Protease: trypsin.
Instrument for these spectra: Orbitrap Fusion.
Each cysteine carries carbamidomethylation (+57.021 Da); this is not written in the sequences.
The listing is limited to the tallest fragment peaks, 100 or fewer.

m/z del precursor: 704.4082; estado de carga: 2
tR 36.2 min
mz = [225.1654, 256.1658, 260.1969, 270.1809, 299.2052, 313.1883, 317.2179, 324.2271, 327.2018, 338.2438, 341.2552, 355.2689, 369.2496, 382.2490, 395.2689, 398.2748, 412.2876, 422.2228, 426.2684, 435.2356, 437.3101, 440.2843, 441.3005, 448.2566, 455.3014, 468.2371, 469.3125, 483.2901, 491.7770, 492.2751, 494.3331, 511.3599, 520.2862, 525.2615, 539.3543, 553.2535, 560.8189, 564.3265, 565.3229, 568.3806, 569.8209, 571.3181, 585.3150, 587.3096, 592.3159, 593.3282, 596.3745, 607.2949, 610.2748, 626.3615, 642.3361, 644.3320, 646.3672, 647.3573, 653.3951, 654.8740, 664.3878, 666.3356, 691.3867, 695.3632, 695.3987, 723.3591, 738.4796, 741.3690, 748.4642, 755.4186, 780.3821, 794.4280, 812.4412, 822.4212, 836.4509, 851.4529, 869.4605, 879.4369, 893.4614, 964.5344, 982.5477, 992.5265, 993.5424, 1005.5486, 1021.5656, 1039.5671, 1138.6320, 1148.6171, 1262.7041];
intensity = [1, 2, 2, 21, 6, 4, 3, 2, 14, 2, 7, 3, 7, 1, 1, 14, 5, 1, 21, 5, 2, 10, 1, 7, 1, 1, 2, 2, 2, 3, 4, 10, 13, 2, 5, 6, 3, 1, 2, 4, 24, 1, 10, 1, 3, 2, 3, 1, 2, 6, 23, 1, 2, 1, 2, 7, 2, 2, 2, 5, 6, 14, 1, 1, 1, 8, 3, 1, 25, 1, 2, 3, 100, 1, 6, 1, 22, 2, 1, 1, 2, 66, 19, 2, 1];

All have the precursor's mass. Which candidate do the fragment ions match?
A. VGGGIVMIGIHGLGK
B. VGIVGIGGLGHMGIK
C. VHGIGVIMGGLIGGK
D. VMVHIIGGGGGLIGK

Select B (VGIVGIGGLGHMGIK). How many b and y ions does each candidate match? 4 for A, 24 for B, 1 for C and 2 for D.

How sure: very high, 99%
Peak labels: 260.1969 = y2; 270.1809 = b3; 299.2052 = y3-H2O; 317.2179 = y3; 327.2018 = internal-GIVG; 341.2552 = a4; 369.2496 = b4; 398.2748 = a5; 426.2684 = b5; 435.2356 = y9(2+); 448.2566 = y4; 491.7770 = y10(2+); 492.2751 = y10(2+) M+1; 511.3599 = a6; 520.2862 = y11(2+); 539.3543 = b6; 568.3806 = a7; 569.8209 = y12(2+); 585.3150 = y5; 596.3745 = b7; 626.3615 = y13(2+); 642.3361 = y6; 646.3672 = y14-NH3(2+); 653.3951 = b8; 654.8740 = y14(2+); 695.3987 = parent-H2O(2+); 748.4642 = b9-H2O; 755.4186 = y7; 812.4412 = y8; 869.4605 = y9; 982.5477 = y10; 1039.5671 = y11; 1138.6320 = y12; 1148.6171 = b13